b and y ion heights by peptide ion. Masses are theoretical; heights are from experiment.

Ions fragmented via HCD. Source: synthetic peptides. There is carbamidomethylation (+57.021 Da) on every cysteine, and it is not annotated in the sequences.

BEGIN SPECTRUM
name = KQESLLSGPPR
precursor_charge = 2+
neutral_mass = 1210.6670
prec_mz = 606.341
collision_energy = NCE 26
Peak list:
> 175.119|2% [y1]
> 257.161|11% [b2]
> 272.172|3% [y2]
> 369.224|16% [y3]
> 386.203|14% [b3]
> 426.246|24% [y4]
> 473.235|4% [b4]
> 513.278|49% [y5]
> 542.293|20% [y10^2]
> 586.320|13% [b5]
> 626.362|45% [y6]
> 699.404|13% [b6]
> 739.446|16% [y7]
> 786.436|8% [b7]
> 826.478|44% [y8]
> 843.457|7% [b8]
> 940.510|2% [b9]
> 955.521|100% [y9]
> 1083.579|91% [y10]
END SPECTRUM

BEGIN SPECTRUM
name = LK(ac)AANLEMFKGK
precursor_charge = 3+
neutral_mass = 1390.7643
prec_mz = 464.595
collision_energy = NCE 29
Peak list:
> 147.113|6% [y1]
> 204.134|26% [y2]
> 270.661|5% [b5^2]
> 284.197|50% [b2]
> 305.673|7% [y5^2]
> 327.203|2% [b6^2]
> 332.229|31% [y3]
> 355.234|22% [b3]
> 426.271|17% [b4]
> 426.736|2% [y7^2]
> 479.298|50% [y4]
> 483.758|11% [y8^2]
> 519.276|7% [y9^2]
> 540.314|66% [b5]
> 554.795|39% [y10^2]
> 610.338|100% [y5]
> 639.847|25% [y11^2]
> 653.398|31% [b6]
> 739.381|57% [y6]
> 782.441|5% [b7]
> 852.465|13% [y7]
> 966.508|8% [y8]
> 1037.545|7% [y9]
END SPECTRUM

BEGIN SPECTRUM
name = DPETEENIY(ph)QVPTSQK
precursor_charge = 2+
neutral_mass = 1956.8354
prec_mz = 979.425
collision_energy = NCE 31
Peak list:
> 147.113|3% [y1]
> 213.087|8% [b2]
> 342.130|13% [b3]
> 362.203|10% [y3]
> 443.177|6% [b4]
> 463.251|2% [y4]
> 560.304|100% [y5]
> 572.220|4% [b5]
> 659.372|14% [y6]
> 701.262|9% [b6]
> 815.305|6% [b7]
> 928.389|7% [b8]
> 1030.460|19% [y8]
> 1143.545|7% [y9]
> 1171.419|3% [b9]
> 1257.588|9% [y10]
> 1386.630|3% [y11]
END SPECTRUM

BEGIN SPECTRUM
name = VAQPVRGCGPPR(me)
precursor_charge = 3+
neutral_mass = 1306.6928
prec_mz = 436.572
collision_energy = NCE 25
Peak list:
> 171.113|8% [b2]
> 299.171|4% [b3]
> 407.211|5% [y7^2]
> 440.262|2% [y4]
> 456.745|2% [y8^2]
> 505.272|100% [y9^2]
> 560.290|4% [b11^2]
> 569.301|37% [y10^2]
> 604.819|32% [y11^2]
> 657.314|1% [y6]
END SPECTRUM

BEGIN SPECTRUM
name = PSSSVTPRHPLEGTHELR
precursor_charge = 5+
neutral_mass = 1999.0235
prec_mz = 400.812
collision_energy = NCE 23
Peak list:
> 175.119|8% [y1]
> 185.092|7% [b2]
> 272.124|2% [b3]
> 277.656|7% [y4^2]
> 288.203|10% [y2]
> 317.167|3% [b9^3]
> 351.189|100% [y9^3]
> 356.690|7% [y6^2]
> 359.156|4% [b4]
> 387.212|1% [b11^3]
> 406.717|5% [b8^2]
> 417.246|21% [y3]
> 421.212|20% [y7^2]
> 430.226|4% [b12^3]
> 449.233|2% [b13^3]
> 458.225|5% [b5]
> 475.246|41% [b9^2]
> 477.754|19% [y8^2]
> 481.260|43% [y12^3]
> 514.943|18% [y13^3]
> 526.280|15% [y9^2]
> 547.966|13% [y14^3]
> 554.305|6% [y4]
> 576.976|39% [y15^3]
> 605.987|8% [y16^3]
> 673.347|1% [b13^2]
> 712.374|7% [y6]
> 721.387|8% [y12^2]
> 771.910|5% [y13^2]
> 812.426|5% [b8]
> 841.416|7% [y7]
END SPECTRUM

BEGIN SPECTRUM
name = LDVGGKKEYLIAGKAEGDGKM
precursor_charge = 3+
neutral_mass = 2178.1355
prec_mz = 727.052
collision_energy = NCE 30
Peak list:
> 150.058|35% [y1]
> 229.118|100% [b2]
> 278.153|14% [y2]
> 328.187|15% [b3]
> 335.175|74% [y3]
> 385.208|11% [b4]
> 414.235|8% [b8^2]
> 418.203|9% [y8^2]
> 446.713|20% [y9^2]
> 482.232|32% [y10^2]
> 495.766|11% [b9^2]
> 507.223|20% [y5]
> 552.308|30% [b10^2]
> 570.325|11% [b6]
> 608.850|44% [b11^2]
> 636.266|15% [y6]
> 644.369|30% [b12^2]
> 672.880|8% [b13^2]
> 707.303|62% [y7]
> 736.927|30% [b14^2]
> 772.446|21% [b15^2]
> 805.416|11% [y15^2]
> 827.462|11% [b8]
> 835.398|17% [y8]
> 836.967|14% [b16^2]
> 865.478|11% [b17^2]
> 869.464|12% [y16^2]
> 892.419|80% [y9]
> 897.975|12% [y17^2]
> 922.991|83% [b18^2]
> 926.485|61% [y18^2]
> 951.502|42% [b19^2]
> 963.456|97% [y10]
> 976.019|32% [y19^2]
> 990.525|27% [b9]
> 1015.549|38% [b20^2]
> 1033.533|14% [y20^2]
> 1076.541|33% [y11]
> 1103.609|45% [b10]
> 1216.694|20% [b11]
> 1287.731|14% [b12]
END SPECTRUM